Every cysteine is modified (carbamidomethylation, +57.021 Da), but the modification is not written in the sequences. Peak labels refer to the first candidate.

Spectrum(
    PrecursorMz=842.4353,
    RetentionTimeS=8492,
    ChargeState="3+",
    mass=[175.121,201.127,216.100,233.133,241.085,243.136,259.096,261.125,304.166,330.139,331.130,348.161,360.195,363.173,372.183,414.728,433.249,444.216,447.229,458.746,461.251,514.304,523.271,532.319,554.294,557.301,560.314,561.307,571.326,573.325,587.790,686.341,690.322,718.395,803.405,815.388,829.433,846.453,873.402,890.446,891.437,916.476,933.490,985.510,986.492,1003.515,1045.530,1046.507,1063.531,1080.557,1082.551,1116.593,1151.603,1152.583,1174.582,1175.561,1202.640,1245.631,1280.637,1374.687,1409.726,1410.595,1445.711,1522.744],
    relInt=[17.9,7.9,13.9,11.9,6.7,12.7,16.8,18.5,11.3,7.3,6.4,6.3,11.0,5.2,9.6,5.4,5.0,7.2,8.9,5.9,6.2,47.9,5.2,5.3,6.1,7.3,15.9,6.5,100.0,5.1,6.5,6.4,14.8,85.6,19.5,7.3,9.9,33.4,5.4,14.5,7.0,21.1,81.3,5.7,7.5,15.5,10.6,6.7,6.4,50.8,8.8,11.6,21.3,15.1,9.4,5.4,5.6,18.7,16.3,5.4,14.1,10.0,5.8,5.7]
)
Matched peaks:
175.121 → y1
201.127 → b2
216.100 → internal SQ
233.133 → internal PY-CO
241.085 → internal EE-H2O
243.136 → internal EL
259.096 → internal EE
261.125 → internal PY
304.166 → y2
331.130 → internal SNE
348.161 → internal SPY
360.195 → internal PYV
372.183 → internal LEE
414.728 → y7-H2O++
433.249 → a4
444.216 → internal SNEL
447.229 → internal SPYV
461.251 → b4
514.304 → y4
532.319 → a5
554.294 → y5-NH3
560.314 → b5
571.326 → y5
718.395 → y6
829.433 → y7-NH3
846.453 → y7
873.402 → b8-NH3
890.446 → b8
916.476 → y8-NH3
933.490 → y8
985.510 → b9-H2O
986.492 → b9-NH3
1003.515 → b9
1063.531 → y9-NH3
1080.557 → y9
1116.593 → b10
1151.603 → y10
1245.631 → b11
1280.637 → y11
1374.687 → b12
1445.711 → b13
1522.744 → y13
Ranked matches: {"LSPYVSNELLEEAFSQFGPIER": 0.99}
Modified residues: none
Chemical formula: C115H173N27O37
Precursor mass error: +14.0 ppm
Explained intensity: 80%
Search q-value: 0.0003
Source protein: Splicing factor, proline- and glutamine-rich (SFPQ, P23246)
Position in protein: 378-399
Taxon: Homo sapiens
Precursor neutral mass: 2524.284 Da
Stretches of unproven order: L1-S2, P3-Y4, S6-E8, P19-I20

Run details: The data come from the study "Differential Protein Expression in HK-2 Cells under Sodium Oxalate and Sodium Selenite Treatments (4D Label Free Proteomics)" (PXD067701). The sample originates from Homo sapiens. The sample: strain: HK-2; material: cells. Enzyme used for proteolysis: trypsin. The instrument in this experiment was Q Exactive; ions were fragmented by HCD.